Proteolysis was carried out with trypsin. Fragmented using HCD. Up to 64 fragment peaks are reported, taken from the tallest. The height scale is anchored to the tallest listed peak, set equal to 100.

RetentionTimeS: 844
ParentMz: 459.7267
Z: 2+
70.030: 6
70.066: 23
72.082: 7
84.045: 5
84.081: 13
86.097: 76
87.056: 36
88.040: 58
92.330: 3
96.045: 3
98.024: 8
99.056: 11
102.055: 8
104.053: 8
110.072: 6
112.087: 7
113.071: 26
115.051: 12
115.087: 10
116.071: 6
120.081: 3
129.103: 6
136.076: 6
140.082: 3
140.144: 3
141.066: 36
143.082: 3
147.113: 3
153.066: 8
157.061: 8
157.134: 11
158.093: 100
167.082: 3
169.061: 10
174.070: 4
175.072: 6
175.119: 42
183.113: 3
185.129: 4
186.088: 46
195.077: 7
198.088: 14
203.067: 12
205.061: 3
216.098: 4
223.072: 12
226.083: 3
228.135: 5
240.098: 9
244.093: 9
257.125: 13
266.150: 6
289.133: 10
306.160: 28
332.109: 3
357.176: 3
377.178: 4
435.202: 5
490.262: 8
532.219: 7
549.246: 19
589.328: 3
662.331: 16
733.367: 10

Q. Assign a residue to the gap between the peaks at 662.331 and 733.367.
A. With a residue mass of 71.037, alanine (A) matches the gap of 71.036.

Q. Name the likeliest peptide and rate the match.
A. NAALNEMR
Confidence: 99%

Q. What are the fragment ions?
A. 84.045 [immonium E-H2O], 86.097 [immonium L/I], 87.056 [a1], 102.055 [immonium E], 104.053 [immonium M], 112.087 [immonium R-NH3], 115.087 [int. AA-CO], 143.082 [int. AA], 157.134 [int. AL-CO], 158.093 [a2], 169.061 [b2-NH3], 175.119 [y1], 185.129 [int. AL], 186.088 [b2], 216.098 [int. NE-CO], 226.083 [int. NE-H2O], 228.135 [int. LN], 240.098 [b3-NH3], 244.093 [int. NE], 257.125 [b3], 289.133 [y2-NH3], 306.160 [y2], 357.176 [int. LNE], 435.202 [y3], 532.219 [y4-NH3], 549.246 [y4], 662.331 [y5], 733.367 [y6]
Another precursor seems to contribute: SDEVLSDR (2+), giving 203.067 [b2], 332.109 [b3], 377.178 [y3], 490.262 [y4], 589.328 [y5]